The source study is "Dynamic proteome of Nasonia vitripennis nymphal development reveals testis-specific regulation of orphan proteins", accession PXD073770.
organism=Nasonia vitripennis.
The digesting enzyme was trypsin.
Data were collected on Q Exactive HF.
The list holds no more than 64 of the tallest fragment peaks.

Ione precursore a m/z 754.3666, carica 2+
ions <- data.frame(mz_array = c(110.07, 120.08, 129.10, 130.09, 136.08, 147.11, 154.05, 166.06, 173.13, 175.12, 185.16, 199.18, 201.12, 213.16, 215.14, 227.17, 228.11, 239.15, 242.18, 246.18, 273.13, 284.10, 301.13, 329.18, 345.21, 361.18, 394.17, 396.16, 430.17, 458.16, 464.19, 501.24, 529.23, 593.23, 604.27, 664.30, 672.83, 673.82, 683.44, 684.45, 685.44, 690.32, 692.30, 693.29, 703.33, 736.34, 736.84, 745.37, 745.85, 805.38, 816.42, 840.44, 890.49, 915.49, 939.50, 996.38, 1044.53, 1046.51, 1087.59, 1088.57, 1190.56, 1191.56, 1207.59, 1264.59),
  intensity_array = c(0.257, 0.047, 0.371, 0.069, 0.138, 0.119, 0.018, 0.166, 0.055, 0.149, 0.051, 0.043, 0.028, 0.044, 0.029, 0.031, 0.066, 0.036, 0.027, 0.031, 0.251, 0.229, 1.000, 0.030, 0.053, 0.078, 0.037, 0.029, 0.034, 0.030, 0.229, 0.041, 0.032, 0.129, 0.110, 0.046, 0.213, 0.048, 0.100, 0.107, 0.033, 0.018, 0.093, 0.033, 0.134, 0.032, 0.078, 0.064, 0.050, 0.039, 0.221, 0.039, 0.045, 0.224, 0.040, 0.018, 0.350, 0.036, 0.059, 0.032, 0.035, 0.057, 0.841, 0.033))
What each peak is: 175.12 is y1 | 361.18 is y3 | 604.27 is y5 | 703.33 is y6 | 816.42 is y7 | 915.49 is y8 | 1044.53 is y9 | 1207.59 is y10 | 672.83 is y11^2 | 301.13 is b2 | 464.19 is b3 | 593.23 is b4 | 692.30 is b5 | 1190.56 is y10-17 | 501.24 is b8-17^2 | 273.13 is a2 | 664.30 is a5 | 745.85 is parent-17^2 | 185.16 is internal VL-28 | 213.16 is internal VL | 430.17 is internal HYE | 110.07 is imm. H | 136.08 is imm. Y
Call: YHYEVLVNEGER, probable
PTMs: none
Elemental formula: C67H98N18O22
Error: +5.5 ppm
Intensity explained: 65%
Cleavages seen: 9 of 11
Neutral mass: 1506.719 Da
Residues whose order the peaks leave open: N8-E9, G10-E11